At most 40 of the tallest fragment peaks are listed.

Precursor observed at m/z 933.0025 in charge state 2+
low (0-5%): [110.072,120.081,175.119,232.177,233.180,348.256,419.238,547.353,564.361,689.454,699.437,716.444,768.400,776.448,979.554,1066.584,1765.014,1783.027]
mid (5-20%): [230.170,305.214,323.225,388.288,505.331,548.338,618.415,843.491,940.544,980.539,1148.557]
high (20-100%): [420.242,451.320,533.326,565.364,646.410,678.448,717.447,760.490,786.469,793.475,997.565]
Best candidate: (tmtpro)-DIIAC(triox)GFDINK(tmtpro)
Probability correct: 90%
Mods: a TMTpro tag on the N-terminus, trioxidation on C5 and a TMTpro tag on K11
Chemical formula: C69[13C]14H135N15[15N]4O26S
Monoisotopic mass: 1863.9897 Da
Precursor error: +0.4 ppm
Cleavages seen: 10 of 10
Source protein: Tryptophan--tRNA ligase, cytoplasmic (WARS1, P23381)
Protein's organism: Homo sapiens
What each peak is:
  120.081 Imm-F
  305.214 cleaved tag
  420.242 b1
  451.320 y1
  505.331 a2
  533.326 b2
  547.353 y2-H2O
  548.338 y2-NH3
  565.364 y2
  618.415 a3
  646.410 b3
  678.448 y3
  689.454 a4
  699.437 b4-H2O
  717.447 b4
  776.448 y4-NH3
  793.475 y4
  940.544 y5
  979.554 y6-H2O
  980.539 y6-NH3
  997.565 y6
  1148.557 y7

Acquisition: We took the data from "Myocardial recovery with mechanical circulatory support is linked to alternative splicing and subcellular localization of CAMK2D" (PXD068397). The sample under study is from Homo sapiens. Peptides were produced with trypsin as the protease. The mass spectrometer used for acquisition was Q Exactive HF-X. Fragment peaks have been charge-reduced to 1+ wherever their charge could be determined.